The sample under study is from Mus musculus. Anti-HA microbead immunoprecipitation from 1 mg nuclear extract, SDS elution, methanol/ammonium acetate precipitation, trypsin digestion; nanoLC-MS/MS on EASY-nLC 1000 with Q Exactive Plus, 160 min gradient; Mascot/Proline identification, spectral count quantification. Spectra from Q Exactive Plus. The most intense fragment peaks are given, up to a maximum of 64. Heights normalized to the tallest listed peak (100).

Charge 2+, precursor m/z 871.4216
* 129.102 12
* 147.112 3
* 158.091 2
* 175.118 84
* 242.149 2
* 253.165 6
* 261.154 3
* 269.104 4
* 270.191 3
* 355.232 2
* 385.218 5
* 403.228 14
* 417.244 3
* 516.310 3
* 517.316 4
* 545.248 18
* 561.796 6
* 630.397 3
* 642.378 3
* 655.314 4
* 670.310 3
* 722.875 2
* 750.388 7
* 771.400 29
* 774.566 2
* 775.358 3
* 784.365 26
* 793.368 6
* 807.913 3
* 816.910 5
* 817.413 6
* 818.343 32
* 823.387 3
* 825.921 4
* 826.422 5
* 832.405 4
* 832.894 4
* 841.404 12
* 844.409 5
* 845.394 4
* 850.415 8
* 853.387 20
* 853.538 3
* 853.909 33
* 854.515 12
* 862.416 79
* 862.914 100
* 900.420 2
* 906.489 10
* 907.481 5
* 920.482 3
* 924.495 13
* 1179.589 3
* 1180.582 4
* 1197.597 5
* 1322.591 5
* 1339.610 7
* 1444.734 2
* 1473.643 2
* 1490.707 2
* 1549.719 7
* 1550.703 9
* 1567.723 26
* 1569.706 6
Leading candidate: no reliable match
Observed mass: 1740.829 Da